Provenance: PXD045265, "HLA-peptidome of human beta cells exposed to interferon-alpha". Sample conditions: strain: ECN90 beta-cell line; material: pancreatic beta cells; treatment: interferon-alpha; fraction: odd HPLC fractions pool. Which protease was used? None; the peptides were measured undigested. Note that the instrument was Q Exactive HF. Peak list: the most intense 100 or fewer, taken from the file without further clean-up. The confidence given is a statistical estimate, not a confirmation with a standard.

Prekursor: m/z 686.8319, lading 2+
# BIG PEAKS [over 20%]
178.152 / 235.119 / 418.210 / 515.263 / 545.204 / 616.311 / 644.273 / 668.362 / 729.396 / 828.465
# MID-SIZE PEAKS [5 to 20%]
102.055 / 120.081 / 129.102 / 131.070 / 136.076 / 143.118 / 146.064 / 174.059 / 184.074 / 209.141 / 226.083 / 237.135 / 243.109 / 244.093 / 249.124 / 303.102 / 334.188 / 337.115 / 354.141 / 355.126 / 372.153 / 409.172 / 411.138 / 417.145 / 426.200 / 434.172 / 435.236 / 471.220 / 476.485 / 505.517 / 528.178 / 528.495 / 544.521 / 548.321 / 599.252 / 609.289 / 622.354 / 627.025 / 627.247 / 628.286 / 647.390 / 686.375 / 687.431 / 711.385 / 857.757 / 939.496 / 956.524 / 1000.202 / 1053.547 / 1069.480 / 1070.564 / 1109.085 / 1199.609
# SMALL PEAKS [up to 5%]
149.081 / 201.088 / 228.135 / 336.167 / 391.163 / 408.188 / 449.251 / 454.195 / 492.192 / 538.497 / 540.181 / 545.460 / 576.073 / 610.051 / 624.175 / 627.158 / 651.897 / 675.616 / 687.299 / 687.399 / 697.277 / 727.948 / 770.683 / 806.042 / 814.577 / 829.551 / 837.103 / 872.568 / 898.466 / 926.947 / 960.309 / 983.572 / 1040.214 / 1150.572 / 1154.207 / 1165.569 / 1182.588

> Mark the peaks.
418.210 is y3 +HVY, 515.263 is y4 +P, 616.311 is y5 +T, 729.396 is y6 +L, 828.465 is y7 +V, 956.524 is y8 +Q, 1070.564 is y9 +N, 1199.609 is y10 +E, 174.059 is b1 +[Acetyl]-M, 303.102 is b2 +E, 417.145 is b3 +N, 545.204 is b4 +Q, 644.273 is b5 +V, 711.385 is y6-H2O, 939.496 is y8-NH3, 1053.547 is y9-NH3, 1182.588 is y10-NH3, 528.178 is b4-NH3, 627.247 is b5-NH3, 146.064 is a1, 209.141 is internal HV-CO, 226.083 is internal EN-H2O, 228.135 is internal QV, 235.119 is internal PH, 237.135 is internal HV, 243.109 is internal NQ, 244.093 is internal EN, 334.188 is internal PHV, 336.167 is internal TPH, 354.141 is internal ENQ-H2O, 372.153 is internal ENQ, 435.236 is internal TPHV, 449.251 is internal LTPH, 471.220 is internal ENQV, 102.055 is imm E, 136.076 is imm Y

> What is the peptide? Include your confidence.
* [Acetyl]-MENQVLTPHVY [0.99]

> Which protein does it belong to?
Very-long-chain (3R)-3-hydroxyacyl-CoA dehydratase 3 (HACD3, Q9P035), residues 1 to 11.

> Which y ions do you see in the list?
y3, y4, y5, y6, y7, y8, y9 and y10.

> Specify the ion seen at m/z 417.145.
mz=417.145; ion=b3; description=the first 3 residues (MEN), charge 1+

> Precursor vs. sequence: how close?
The calculated m/z equals 686.8319; accordingly, the error equals 0.0 ppm.